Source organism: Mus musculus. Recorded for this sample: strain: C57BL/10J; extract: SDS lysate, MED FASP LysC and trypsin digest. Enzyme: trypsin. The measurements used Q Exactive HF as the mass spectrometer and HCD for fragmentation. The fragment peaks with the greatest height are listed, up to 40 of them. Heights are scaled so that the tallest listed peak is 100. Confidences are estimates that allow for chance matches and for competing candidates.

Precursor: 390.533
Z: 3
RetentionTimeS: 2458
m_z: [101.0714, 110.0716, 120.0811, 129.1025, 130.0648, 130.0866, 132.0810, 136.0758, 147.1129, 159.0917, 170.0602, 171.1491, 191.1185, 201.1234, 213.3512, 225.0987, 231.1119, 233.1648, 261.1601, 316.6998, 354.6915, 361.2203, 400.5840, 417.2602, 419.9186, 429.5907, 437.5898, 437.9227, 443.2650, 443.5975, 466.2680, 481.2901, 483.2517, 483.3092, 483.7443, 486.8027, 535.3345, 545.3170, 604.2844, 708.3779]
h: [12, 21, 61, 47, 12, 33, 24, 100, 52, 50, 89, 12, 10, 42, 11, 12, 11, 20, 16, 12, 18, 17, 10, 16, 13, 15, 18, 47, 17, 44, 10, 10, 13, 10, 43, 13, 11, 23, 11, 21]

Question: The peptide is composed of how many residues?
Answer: Number of residues: 8.

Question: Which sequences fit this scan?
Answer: WQFYQNRK - 98%

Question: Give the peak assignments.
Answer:
m/z 147.1129: y_1
m/z 417.2602: y_3
m/z 545.3170: y_4
m/z 708.3779: y_5
m/z 354.6915: y_5++
m/z 129.1025: y_1-H2O
m/z 130.0866: y_1-NH3
m/z 483.7443: y_7-NH3++
m/z 101.0714: Q immonium
m/z 120.0811: F immonium
m/z 136.0758: Y immonium
m/z 159.0917: W immonium